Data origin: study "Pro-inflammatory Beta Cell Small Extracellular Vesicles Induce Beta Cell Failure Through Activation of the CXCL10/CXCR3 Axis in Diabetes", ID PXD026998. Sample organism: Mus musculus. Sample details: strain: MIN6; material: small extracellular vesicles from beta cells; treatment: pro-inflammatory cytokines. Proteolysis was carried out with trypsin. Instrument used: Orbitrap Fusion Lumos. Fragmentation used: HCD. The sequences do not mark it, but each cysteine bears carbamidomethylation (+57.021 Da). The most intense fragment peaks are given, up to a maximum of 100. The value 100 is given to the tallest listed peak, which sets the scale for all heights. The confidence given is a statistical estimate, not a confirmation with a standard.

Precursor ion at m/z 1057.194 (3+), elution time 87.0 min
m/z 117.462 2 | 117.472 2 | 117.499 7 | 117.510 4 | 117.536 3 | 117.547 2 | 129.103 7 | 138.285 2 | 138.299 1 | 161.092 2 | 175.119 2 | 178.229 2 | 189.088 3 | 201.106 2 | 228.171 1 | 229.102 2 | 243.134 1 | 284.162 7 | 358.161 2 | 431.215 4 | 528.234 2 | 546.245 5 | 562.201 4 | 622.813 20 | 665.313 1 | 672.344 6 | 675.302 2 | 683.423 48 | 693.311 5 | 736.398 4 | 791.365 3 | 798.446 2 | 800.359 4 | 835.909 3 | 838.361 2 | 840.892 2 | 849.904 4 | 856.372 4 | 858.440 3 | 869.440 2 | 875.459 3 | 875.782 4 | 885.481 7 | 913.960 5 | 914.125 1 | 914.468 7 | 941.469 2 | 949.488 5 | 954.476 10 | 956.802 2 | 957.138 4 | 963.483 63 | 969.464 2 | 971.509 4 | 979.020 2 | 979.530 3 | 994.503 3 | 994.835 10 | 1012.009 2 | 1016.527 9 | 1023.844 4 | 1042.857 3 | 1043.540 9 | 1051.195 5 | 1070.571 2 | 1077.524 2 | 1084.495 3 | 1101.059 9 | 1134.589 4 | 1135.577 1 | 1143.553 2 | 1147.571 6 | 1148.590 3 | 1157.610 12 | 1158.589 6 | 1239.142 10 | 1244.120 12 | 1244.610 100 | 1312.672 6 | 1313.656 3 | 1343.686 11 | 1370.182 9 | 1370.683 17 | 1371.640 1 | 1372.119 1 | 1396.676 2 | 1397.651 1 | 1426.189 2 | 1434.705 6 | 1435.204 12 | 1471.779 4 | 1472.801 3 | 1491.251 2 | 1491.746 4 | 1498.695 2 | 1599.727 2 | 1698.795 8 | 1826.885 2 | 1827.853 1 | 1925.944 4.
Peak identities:
- a2, 161.092
- y1, 175.119
- b2, 189.088
- PM-CO internal, 201.106
- VK internal, 228.171
- PM internal, 229.102
- LE internal, 243.134
- b3-H2O, 284.162
- LED internal, 358.161
- b4, 431.215
- b5-H2O, 528.234
- b5, 546.245
- PMMSD internal, 562.201
- y11²⁺, 622.813
- a6, 665.313
- y12²⁺, 672.344
- b6-H2O, 675.302
- y6, 683.423
- b6, 693.311
- y13²⁺, 736.398
- b13-H2O²⁺, 791.365
- y7, 798.446
- b13²⁺, 800.359
- b7-H2O, 838.361
- b14-H2O²⁺, 840.892
- b14²⁺, 849.904
- b7, 856.372
- y8, 885.481
- b15²⁺, 913.960
- b15²⁺ iso1, 914.468
- a8, 941.469
- b16-H2O²⁺, 954.476
- y24³⁺, 956.802
- y24³⁺ iso1, 957.138
- b16²⁺, 963.483
- b8, 969.464
- y17²⁺, 979.020
- y17²⁺ iso1, 979.530
- y25³⁺, 994.503
- y25³⁺ iso1, 994.835
- b17²⁺, 1012.009
- y9, 1016.527
- y18²⁺, 1043.540
- parent-H2O³⁺, 1051.195
- b18²⁺, 1077.524
- b9, 1084.495
- y19²⁺, 1101.059
- y10, 1147.571
- y20-H2O²⁺, 1148.590
- y20²⁺, 1157.610
- y21²⁺, 1239.142
- y11, 1244.610
- y22²⁺, 1312.672
- y12, 1343.686
- y23²⁺, 1370.182
- y23²⁺ iso1, 1370.683
- y24-NH3²⁺, 1426.189
- y24²⁺, 1434.705
- y24²⁺ iso1, 1435.204
- y13, 1471.779
- y25²⁺, 1491.251
- y25²⁺ iso1, 1491.746
- b12, 1498.695
- b13, 1599.727
- b14, 1698.795
- b15, 1826.885
- b16, 1925.944
Leading candidate: TSLEDFYLDEERTVKVPMMSDPQAVLR
Certainty: very high, 99%
Modified residues: none | Elemental formula: C138H221N35O46S2 | Calculated mass: 3168.5471 Da | Intensity explained: 83% | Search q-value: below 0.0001 | Protein match: Pigment epithelium-derived factor (SERPINF1, Q95121) | Residues: 224-250 | Taxon: Bos taurus | Precursor neutral mass: 3168.560 Da